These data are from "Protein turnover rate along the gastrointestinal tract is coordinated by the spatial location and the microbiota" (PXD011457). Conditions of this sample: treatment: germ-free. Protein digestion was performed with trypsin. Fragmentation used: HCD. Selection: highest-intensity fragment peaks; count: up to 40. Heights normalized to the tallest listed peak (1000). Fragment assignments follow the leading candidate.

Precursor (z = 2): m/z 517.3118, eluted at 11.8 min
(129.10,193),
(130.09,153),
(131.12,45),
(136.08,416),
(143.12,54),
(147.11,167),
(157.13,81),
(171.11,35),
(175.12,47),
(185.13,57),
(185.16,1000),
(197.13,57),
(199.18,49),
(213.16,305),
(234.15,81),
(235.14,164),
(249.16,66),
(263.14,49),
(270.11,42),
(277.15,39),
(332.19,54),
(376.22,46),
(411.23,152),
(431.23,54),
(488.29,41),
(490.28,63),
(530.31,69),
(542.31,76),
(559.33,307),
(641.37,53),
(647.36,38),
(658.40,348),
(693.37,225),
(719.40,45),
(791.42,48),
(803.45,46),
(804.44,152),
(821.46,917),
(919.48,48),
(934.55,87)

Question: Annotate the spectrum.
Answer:
y1-H2O 129.10
y1-NH3 130.09
imm(Y) 136.08
int. VA-CO 143.12
y1 147.11
int. VA 171.11
a2 185.16
b2 213.16
int. YV-CO 235.14
int. IY-CO 249.16
int. YV 263.14
int. IY 277.15
y3 332.19
b3 376.22
y7 2+ 411.23
y4 488.29
int. YVAR 490.28
y5-NH3 542.31
y5 559.33
y6-NH3 641.37
y6 658.40
y7-NH3 804.44
y7 821.46
y8 934.55

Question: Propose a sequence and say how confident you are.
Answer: VIYVARNAK
Probability correct: 0.99